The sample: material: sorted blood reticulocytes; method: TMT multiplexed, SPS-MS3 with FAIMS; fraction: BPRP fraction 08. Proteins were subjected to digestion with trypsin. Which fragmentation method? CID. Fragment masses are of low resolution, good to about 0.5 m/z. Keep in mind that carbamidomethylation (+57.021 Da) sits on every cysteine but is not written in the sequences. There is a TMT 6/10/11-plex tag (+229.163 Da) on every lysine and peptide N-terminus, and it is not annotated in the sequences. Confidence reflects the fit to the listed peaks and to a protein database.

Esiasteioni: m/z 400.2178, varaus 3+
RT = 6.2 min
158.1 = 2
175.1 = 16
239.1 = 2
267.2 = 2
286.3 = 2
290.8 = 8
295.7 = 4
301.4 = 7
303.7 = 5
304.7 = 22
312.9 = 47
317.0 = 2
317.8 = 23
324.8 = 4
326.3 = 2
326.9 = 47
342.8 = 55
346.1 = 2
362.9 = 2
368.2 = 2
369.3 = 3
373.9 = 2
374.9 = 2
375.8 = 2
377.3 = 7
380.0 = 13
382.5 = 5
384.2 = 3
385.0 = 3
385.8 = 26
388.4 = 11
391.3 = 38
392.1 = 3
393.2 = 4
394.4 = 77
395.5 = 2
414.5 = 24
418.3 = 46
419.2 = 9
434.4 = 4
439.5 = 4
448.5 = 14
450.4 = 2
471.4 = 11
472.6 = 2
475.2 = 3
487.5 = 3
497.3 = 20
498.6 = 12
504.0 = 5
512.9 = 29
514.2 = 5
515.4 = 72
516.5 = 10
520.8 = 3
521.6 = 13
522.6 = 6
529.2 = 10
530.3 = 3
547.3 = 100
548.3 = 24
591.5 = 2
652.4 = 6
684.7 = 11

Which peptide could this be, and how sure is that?
ALTHENER
Assignment confidence: high, 99%
Lower-ranked matches: none close

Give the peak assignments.
175.1 y1 | 301.4 b1 | 317.8 b4-H2O^2 | 326.9 b4^2 | 342.8 y5^2 | 391.3 b5^2 | 394.4 precursor-H2O^3 | 414.5 b2 | 418.3 y3 | 419.2 y3 13C | 448.5 b6^2 | 512.9 b7^2 | 515.4 b3 | 516.5 b3 13C | 547.3 y4 | 548.3 y4 13C | 652.4 b4

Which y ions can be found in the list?
y1, y3, y4 and y5.